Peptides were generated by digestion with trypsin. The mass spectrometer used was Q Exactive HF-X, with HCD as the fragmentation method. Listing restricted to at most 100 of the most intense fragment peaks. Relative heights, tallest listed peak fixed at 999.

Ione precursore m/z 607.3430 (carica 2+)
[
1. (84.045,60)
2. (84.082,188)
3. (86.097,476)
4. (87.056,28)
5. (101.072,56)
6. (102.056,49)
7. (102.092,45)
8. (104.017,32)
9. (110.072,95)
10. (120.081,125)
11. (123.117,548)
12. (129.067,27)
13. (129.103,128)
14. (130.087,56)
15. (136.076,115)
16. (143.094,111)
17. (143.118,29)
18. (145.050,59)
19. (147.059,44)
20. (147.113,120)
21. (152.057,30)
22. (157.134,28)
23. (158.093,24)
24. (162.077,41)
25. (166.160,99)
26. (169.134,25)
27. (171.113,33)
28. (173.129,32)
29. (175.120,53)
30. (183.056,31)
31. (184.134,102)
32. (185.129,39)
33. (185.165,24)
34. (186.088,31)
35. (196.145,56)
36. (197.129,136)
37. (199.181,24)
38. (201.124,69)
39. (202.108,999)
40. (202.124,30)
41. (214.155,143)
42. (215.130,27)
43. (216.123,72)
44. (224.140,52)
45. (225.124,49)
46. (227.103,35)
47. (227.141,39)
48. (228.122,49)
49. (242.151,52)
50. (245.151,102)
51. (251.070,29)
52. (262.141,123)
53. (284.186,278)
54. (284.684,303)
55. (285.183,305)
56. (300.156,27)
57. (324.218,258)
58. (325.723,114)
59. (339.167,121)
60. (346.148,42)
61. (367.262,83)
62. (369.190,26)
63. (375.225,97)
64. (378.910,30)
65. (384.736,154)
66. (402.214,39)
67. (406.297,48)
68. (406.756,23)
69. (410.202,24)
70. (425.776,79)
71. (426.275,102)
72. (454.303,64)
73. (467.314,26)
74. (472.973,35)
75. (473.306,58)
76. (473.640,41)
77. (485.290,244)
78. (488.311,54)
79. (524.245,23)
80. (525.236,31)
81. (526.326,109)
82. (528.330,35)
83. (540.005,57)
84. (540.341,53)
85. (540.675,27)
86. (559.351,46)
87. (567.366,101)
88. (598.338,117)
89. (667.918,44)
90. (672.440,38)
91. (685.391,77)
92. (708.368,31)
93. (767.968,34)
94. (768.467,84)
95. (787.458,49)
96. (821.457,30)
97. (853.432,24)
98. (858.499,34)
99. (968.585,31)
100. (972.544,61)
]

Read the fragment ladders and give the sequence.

Neutral precursor mass: 1212.671 Da, from m/z 607.3430 at charge 2+.

y ions in order from the C-terminus, measured from water plus a proton (19.018):
y1 147.113: +128.095 = K
y2 262.141: +115.028 = D
y3 375.225: +113.084 = L/I
y4 488.311: +113.086 = L/I
y5 559.351: +71.040 = A
y6 672.440: +113.089 = L/I
y7 787.458: +115.018 = D
y8 858.499: +71.041 = A
y9 972.544: +114.045 = N
What is left from the last y ion to MH+: 241.13 = a gap consistent with L/I + Q

That gives <241.13>NADLALLDK; these steps do not settle the rest. Read L as L or I.

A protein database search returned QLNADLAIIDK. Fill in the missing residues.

241.13 Da is QL, whose residues add up to 241.143.
Its calculated mass is 1212.671 Da, and the precursor gives 1212.671.

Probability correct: 0.99
Explained peaks: imm(Q-NH3) (84.045) | imm(K-NH3) (84.082) | imm(L/I) (86.097) | imm(N) (87.056) | a1 (101.072) | y1-H2O (129.103) | y1-NH3 (130.087) | y1 (147.113) | a2 (214.155) | b2-H2O (224.140) | b2-NH3 (225.124) | b2 (242.151) | y2 (262.141) | internal-ADL (300.156) | b3-NH3 (339.167) | y3 (375.225) | b4-NH3 (410.202) | y4 (488.311) | b5-H2O (524.245) | b5-NH3 (525.236) | y5 (559.351) | parent-H2O(2+) (598.338) | y6 (672.440) | b7-H2O (708.368) | y7 (787.458) | b8-H2O (821.457) | y8 (858.499) | y9 (972.544)